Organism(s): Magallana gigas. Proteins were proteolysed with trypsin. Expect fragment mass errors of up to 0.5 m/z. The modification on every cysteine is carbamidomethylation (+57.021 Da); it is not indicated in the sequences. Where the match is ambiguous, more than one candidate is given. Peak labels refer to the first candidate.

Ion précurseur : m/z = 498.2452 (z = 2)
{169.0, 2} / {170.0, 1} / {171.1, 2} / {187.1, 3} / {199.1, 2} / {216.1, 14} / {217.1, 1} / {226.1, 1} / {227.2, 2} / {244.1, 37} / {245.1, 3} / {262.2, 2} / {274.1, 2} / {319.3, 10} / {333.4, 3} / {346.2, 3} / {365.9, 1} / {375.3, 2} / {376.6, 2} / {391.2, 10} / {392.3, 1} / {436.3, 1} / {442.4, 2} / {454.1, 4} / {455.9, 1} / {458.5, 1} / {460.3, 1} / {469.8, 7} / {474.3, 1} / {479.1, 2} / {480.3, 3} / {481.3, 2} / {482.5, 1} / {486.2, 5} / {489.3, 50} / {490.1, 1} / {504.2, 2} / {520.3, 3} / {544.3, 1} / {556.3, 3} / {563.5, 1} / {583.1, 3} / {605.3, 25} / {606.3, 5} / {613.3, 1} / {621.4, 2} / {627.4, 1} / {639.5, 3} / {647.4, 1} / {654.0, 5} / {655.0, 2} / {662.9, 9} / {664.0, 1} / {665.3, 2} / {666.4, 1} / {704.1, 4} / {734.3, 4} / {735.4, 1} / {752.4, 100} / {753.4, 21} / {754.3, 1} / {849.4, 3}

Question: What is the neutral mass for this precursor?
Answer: The value is 994.476 Da, the product of (m/z − 1.00728) and 2.

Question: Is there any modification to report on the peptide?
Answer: No reportable modification.

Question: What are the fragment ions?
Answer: 262.2 y2 +DK | 605.3 y5 +TEI | 752.4 y6 +F | 469.8 y7^2+ +W | 244.1 b2 +GW | 391.2 b3 +F | 849.4 b7 | 486.2 y4-H2O | 216.1 a2 | 489.3 precursor-H2O^2+ | 392.3 b3 isotope | 606.3 y5 isotope | 753.4 y6 isotope

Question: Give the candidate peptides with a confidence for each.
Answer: {"GWFTEIDK": "99%"}

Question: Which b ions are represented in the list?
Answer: b2, b3 and b7.